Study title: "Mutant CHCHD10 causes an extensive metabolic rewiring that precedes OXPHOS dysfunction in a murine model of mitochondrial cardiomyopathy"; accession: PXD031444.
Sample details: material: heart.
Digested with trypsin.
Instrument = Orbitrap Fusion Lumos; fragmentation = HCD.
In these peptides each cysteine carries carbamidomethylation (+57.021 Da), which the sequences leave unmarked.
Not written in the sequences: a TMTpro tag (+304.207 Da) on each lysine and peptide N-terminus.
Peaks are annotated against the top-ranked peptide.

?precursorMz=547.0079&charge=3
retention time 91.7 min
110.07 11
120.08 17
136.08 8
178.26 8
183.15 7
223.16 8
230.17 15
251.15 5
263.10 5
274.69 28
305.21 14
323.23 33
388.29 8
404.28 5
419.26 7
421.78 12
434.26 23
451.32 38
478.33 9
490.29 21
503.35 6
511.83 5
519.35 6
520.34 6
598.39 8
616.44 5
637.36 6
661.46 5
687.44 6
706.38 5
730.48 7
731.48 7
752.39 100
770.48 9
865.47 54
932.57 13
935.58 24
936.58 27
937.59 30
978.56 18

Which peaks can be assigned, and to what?
451.32 = y1 +K; 274.69 = y2^2 +P; 661.46 = y3 +L; 419.26 = b1 +N; 490.29 = b2 +A; 637.36 = b3 +F; 752.39 = b4 +D; 865.47 = b5 +L; 978.56 = b6 +L; 263.10 = internal FD; 120.08 = F immonium; 305.21 = intact tag

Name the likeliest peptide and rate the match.
* NAFDLLLPK 99%

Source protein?
Adenylosuccinate lyase (Adsl, P54822), residues 126 to 134.

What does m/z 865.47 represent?
Ion: b5. m/z: 865.47. Corresponds to the first 5 residues (NAFDL), charge 1+.

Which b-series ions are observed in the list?
b1, b2, b3, b4, b5 and b6.

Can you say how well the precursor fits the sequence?
Calculated m/z: 547.0073; error: +1.0 ppm.